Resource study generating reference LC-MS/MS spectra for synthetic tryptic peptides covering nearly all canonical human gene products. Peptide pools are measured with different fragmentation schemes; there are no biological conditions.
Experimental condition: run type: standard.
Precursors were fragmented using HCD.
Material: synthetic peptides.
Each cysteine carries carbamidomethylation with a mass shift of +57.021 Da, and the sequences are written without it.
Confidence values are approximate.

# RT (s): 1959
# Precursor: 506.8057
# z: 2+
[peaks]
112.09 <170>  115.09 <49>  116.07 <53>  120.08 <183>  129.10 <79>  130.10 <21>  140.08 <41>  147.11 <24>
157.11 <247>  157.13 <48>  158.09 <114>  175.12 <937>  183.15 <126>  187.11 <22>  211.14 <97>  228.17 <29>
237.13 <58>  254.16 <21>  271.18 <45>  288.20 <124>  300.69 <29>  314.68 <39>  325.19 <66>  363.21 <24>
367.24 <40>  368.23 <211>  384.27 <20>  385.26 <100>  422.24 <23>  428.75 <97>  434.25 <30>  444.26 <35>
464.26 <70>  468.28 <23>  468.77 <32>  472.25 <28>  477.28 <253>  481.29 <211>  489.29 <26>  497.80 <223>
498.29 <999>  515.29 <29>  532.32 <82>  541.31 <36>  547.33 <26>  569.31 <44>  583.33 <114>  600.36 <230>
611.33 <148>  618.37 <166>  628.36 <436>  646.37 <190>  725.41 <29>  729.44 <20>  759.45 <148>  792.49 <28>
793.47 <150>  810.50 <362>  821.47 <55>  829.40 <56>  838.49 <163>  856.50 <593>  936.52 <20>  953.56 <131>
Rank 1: RPLNFPLR
Confidence in the match: confident, 99%
Precursor mass error: -0.9 ppm
Matched intensity: 81%
Backbone bonds with an ion: 7 of 7
Order not fixed by the main ion series: none
Fragment annotation:
ion	m/z
y1	175.12
y2	288.20
y3	385.26
y4	532.32
y5	646.37
y6	759.45
y7	856.50
y7^2	428.75
b2	254.16
b3	367.24
b4	481.29
b5	628.36
b5^2	314.68
b6	725.41
b6^2	363.21
b7	838.49
y1-H2O	157.11
y1-NH3	158.09
y2-NH3	271.18
y3-NH3	368.23
y4-NH3	515.29
b2-NH3	237.13
b4-NH3	464.26
b5-NH3	611.33
b7-NH3	821.47
a5	600.36
a7	810.50
parent-H2O^2	497.80
parent-NH3^2	498.29
int. PL-CO	183.15
int. PL	211.14
int. PLN	325.19
int. PLNFP	569.31
immonium R-NH3	112.09
immonium F	120.08